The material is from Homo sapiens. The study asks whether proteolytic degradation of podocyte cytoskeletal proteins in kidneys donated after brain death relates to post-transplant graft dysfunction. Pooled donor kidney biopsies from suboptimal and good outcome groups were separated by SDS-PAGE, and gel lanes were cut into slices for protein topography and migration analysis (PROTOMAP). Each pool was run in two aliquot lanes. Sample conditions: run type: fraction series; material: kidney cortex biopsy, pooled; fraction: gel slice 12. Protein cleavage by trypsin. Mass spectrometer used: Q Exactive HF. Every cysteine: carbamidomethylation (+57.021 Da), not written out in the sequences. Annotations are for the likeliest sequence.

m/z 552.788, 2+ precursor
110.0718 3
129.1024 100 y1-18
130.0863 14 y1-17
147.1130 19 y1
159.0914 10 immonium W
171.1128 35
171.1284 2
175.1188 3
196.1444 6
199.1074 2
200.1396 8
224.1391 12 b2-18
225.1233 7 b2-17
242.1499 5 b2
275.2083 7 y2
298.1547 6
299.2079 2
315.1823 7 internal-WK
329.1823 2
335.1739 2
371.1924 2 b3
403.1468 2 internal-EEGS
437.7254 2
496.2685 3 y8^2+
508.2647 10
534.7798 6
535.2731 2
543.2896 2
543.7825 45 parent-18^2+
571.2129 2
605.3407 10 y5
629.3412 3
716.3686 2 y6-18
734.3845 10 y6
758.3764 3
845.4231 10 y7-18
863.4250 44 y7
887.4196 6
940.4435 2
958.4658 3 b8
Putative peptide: (ac)-AKEEGSWKK
Match confidence: favoured, 80%
Precursor neutral mass: 1103.561 Da